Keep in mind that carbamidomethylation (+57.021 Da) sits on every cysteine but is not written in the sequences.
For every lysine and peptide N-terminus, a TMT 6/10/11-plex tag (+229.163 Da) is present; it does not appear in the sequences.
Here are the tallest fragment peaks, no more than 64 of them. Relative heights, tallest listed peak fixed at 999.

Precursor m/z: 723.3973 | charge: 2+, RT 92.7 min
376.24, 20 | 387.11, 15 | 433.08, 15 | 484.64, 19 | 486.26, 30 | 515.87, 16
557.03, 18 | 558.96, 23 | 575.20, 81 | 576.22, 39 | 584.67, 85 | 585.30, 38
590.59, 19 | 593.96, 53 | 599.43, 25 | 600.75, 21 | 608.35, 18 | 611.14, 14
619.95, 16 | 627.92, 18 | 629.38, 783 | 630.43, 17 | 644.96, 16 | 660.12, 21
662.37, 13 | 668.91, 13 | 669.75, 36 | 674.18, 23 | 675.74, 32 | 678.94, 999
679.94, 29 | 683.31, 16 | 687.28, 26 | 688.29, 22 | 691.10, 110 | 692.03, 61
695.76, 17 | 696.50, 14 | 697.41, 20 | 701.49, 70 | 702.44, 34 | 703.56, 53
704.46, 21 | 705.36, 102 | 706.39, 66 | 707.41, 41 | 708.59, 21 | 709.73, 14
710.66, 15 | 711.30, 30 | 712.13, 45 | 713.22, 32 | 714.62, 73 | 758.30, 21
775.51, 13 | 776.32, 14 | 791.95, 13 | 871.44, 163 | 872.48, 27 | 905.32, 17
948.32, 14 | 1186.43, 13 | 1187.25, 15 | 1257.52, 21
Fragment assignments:
575.20 → y6
576.22 → y6 isotope
629.38 → b4
630.43 → b4 isotope
758.30 → b5
871.44 → b6
872.48 → b6 isotope
1257.52 → b10
Top candidate: QASIELPSMAVA
Match confidence: 0.99
PTMs: only the fixed ones
Formula: C60[13C]4H109N14[15N]O20S
Monoisotopic mass: 1444.7799 Da
Precursor mass error: +0.1 ppm
Matched intensity: 30%
Backbone bonds with an ion: 4 of 11
Protein's organism: Homo sapiens
Termini: one end was not made by the enzyme
Order not fixed by the main ion series: Q1-I4, P7-A10, V11-A12

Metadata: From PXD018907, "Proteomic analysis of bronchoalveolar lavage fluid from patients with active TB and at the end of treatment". Organism: Homo sapiens. Conditions of this sample: material: bronchoalveolar lavage fluid supernatant; mixed groups: active TB pretreatment and end of treatment in one TMT set; extract: albumin and IgG depleted, C18 StageTip fractionated peptides; fraction: fraction 4. Protease for the digest: trypsin. Tandem mass spectra were obtained on Orbitrap Fusion Lumos by means of CID fragmentation. Expect fragment mass errors of up to 0.5 m/z.